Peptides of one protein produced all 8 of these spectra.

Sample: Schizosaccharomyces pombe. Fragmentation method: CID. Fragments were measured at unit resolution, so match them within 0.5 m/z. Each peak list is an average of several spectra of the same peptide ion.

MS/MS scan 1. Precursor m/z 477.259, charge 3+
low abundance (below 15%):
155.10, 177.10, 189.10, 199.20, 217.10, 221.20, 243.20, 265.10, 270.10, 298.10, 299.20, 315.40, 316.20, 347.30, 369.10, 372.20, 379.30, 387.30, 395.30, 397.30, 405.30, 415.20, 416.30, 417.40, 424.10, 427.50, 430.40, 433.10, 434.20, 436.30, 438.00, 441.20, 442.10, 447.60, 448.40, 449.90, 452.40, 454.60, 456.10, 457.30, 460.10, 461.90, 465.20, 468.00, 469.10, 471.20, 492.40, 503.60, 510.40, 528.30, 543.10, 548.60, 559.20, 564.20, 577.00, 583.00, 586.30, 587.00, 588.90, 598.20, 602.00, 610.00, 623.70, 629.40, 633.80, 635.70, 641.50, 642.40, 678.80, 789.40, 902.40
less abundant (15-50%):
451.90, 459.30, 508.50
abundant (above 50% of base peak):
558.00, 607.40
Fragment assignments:
ion	m/z
y4	492.40
y5	629.40
y6	789.40
y6++	395.30
y7++	451.90
y8++	508.50
y9++	558.00
y10++	607.40
b2	217.10
b3	316.20
b4	415.20
b5	528.30
b6	641.50
b3-H2O	298.10
b4-H2O	397.30
b5-H2O	510.40
a2	189.10
b4 13C	416.30
Best candidate: DTVVILC(+57.02)HLFGR (very strong)

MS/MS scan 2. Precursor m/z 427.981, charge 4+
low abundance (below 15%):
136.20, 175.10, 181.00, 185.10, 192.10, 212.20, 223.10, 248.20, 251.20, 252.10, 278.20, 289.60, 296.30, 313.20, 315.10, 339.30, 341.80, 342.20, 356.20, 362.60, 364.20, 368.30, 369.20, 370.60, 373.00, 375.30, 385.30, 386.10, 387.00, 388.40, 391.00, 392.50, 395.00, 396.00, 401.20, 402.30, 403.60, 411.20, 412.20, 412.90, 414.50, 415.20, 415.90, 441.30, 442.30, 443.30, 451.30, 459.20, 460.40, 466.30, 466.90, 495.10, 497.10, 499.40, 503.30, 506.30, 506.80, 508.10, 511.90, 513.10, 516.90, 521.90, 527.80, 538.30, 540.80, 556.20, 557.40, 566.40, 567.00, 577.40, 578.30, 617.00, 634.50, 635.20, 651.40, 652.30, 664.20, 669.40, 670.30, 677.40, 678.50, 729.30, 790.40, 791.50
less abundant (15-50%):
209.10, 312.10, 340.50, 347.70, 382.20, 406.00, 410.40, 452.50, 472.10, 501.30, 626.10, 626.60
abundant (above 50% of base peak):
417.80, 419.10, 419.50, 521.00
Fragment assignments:
ion	m/z
y1	175.10
y2	312.10
y3	441.30
y4	578.30
y5	677.40
y6	790.40
y6++	396.00
y7++	452.50
y8++	521.00
y8+++	347.70
y10++	626.10
y10+++	417.80
y11+++	472.10
y12+++	501.30
b2	209.10
b4	459.20
b5	556.20
b6	669.40
b3-H2O	278.20
y3 13C	442.30
b6 13C	670.30
Best candidate: AHSYPIHLIVHEHR (very strong)

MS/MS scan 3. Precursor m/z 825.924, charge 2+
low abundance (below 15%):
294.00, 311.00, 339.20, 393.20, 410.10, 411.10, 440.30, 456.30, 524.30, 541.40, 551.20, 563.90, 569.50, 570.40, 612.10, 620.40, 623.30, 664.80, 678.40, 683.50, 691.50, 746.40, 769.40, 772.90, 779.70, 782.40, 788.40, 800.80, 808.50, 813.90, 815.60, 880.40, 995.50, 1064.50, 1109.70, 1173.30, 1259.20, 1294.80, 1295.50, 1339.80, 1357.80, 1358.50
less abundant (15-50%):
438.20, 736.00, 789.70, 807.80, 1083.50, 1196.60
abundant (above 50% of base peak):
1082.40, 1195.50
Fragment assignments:
ion	m/z
y2	294.00
y3	393.20
y4	524.30
y5	623.30
y7	880.40
y8	995.50
y9	1082.40
y10	1195.50
y11	1294.80
b5	456.30
b6	569.50
b13	1357.80
y9-H2O	1064.50
b4-H2O	339.20
b5-H2O	438.20
b6-H2O	551.20
b13-H2O	1339.80
a6	541.40
b6 13C	570.40
y9 13C	1083.50
y10 13C	1196.60
Best candidate: EGGLVISDEQVMVFK (very strong)

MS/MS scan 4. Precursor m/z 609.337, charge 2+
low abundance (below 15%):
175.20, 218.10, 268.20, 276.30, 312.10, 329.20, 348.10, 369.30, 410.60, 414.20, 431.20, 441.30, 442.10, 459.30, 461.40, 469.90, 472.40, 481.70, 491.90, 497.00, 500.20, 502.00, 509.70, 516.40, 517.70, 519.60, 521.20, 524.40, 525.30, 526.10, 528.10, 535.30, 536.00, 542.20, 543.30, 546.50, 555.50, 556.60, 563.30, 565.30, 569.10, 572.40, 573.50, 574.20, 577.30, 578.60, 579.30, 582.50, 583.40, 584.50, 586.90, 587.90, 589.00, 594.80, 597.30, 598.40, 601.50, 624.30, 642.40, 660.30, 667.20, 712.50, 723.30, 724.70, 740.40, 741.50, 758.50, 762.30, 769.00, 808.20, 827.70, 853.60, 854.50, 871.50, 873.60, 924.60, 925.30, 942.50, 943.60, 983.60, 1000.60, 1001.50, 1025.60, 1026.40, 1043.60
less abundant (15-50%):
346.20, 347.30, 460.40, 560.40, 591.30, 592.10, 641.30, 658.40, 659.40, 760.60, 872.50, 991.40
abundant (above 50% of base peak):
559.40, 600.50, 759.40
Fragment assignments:
ion	m/z
y1	175.20
y2	276.30
y3	347.30
y4	460.40
y5	559.40
y6	658.40
y7	759.40
y8	872.50
y9	1000.60
b2	218.10
b3	346.20
b4	459.30
b6	659.40
b7	758.50
b8	871.50
b9	942.50
b10	1043.60
y9-H2O++	491.90
b3-NH3	329.20
b4-H2O	441.30
b6-H2O	641.30
b7-H2O	740.40
b8-H2O	853.60
b9-H2O	924.60
b10-H2O	1025.60
p-H2O++	600.50
y4 13C	461.40
b6 13C	660.30
y7 13C	760.60
y8 13C	873.60
b9 13C	943.60
y9 13C	1001.50
b10-H2O 13C	1026.40
Best candidate: C(+57.02)GQLTVVIATR (very strong)

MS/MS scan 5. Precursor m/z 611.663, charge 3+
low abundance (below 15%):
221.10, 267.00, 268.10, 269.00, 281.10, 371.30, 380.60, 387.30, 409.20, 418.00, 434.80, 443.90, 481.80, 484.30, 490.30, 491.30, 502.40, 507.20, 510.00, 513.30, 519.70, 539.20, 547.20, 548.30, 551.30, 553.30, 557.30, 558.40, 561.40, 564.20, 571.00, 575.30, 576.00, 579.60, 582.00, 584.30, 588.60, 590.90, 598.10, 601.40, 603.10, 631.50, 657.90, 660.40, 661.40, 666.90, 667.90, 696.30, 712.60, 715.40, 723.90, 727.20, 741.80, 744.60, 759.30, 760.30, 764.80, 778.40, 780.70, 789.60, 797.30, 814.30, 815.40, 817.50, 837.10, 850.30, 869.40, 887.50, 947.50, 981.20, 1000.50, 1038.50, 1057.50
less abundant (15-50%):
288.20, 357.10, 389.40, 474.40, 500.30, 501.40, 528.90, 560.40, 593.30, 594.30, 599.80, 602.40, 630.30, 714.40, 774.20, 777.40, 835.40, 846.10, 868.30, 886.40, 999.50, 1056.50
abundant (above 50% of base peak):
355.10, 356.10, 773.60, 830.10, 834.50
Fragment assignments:
ion	m/z
y2	288.20
y3	387.30
y5	630.30
y6	777.40
y6++	389.40
y7	834.50
y8	947.50
y8++	474.40
y9++	510.00
y10++	560.40
y14++	789.60
y15++	846.10
b4	371.30
b6	601.40
b7	714.40
b8	815.40
b9	886.40
b9++	443.90
b10	999.50
b11	1056.50
b11++	528.90
b12++	602.40
b15++	773.60
b16++	830.10
y4-NH3	484.30
b7-H2O	696.30
b9-H2O++	434.80
b10-H2O++	491.30
b11-H2O	1038.50
b12-H2O++	593.30
b10++ or b5	500.30
b7 13C	715.40
y6 13C	778.40
y7 13C	835.40
b9 13C	887.50
b10 13C	1000.50
b11 13C	1057.50
Best candidate: AALDETLTALGFENVIR (very strong)

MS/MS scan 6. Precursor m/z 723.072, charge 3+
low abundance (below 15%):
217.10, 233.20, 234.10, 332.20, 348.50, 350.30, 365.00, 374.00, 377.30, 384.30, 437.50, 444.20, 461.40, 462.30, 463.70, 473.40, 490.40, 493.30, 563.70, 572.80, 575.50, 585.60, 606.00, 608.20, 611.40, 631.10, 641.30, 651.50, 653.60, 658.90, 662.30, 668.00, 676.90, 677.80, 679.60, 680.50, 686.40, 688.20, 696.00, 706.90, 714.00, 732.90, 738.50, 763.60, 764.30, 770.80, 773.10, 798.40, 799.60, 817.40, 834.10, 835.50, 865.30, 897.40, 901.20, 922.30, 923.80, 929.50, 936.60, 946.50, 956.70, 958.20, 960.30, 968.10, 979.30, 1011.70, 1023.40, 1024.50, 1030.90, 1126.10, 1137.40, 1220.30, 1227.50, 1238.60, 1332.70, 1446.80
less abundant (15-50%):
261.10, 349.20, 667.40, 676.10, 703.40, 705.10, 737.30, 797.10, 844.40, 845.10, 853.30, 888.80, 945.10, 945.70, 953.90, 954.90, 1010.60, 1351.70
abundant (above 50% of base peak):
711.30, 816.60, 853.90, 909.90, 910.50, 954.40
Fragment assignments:
ion	m/z
y3	349.20
y4	462.30
y6	703.40
y7	816.60
y8	929.50
y10++	572.80
y12++	658.90
y16++	897.40
y17++	954.40
y18++	1010.60
b2	261.10
b4	461.40
b6	737.30
b11	1238.60
b12	1351.70
b12++	676.10
b13++	732.90
b14++	797.10
b16++	909.90
y2-NH3	217.10
y3-NH3	332.20
y6-NH3	686.40
y13-H2O++	706.90
y17-H2O++	945.10
b12-H2O++	667.40
b13-H2O	1446.80
b16-H2O++	901.20
a2	233.20
y15++ or b15++	853.90
y3 13C	350.30
y7 13C	817.40
Best candidate: FIISYLNATNTILQLLDSK (very strong)

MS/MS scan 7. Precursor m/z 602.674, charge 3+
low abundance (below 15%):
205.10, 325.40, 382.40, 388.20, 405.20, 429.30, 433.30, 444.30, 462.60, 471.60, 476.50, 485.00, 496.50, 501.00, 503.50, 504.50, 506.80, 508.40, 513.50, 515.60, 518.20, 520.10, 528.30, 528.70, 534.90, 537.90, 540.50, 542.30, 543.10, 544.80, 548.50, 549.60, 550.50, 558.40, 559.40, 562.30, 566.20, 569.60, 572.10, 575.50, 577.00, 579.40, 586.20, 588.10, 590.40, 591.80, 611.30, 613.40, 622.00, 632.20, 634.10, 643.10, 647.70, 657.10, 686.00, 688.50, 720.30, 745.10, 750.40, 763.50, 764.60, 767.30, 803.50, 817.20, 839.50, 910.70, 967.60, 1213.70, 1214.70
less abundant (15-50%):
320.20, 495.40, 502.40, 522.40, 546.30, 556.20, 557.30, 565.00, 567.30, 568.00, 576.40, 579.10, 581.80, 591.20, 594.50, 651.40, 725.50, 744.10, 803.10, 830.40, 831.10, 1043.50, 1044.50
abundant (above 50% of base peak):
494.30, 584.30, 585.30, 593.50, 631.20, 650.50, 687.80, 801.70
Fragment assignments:
ion	m/z
y4	494.30
y5	593.50
y6	650.50
y7	763.50
y8	910.70
y9	967.60
y12++	631.20
y13++	687.80
y14++	744.10
y15++	801.70
b2	205.10
b3	320.20
b4	433.30
b5	546.30
b8	839.50
b10	1043.50
b10++	522.40
b11++	579.10
b12	1213.70
b13++	657.10
y5-NH3	576.40
b5-H2O	528.30
b6-H2O	585.30
y4 13C	495.40
b6-H2O 13C	586.20
y5 13C	594.50
y6 13C	651.40
b10 13C	1044.50
Best candidate: GFDLLGHVGFLGVPLHK (very strong)

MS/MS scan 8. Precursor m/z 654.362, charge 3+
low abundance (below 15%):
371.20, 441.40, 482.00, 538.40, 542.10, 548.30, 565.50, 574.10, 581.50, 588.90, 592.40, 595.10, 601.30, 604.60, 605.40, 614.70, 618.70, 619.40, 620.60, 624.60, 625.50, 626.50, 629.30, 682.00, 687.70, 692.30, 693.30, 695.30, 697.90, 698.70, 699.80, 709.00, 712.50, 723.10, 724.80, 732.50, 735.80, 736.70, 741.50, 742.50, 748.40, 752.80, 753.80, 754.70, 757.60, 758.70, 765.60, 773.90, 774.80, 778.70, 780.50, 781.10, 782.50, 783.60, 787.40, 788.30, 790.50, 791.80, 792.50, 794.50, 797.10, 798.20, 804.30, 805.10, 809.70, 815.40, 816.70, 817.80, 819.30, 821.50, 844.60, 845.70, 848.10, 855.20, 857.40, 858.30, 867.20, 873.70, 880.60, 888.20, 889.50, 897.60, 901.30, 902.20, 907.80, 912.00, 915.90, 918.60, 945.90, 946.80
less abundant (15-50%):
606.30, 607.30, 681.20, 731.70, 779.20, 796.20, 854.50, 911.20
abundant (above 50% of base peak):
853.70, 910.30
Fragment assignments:
ion	m/z
y11++	624.60
y12++	681.20
y13++	731.70
y14++	796.20
y15++	853.70
y16++	910.30
y16+++	607.30
b6	601.30
y15-H2O++	844.60
Best candidate: AALDETLTALGFENVIRK (very strong)

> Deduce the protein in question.
Uncharacterized helicase C694.02 (SPAC694.02, Q9P7T8).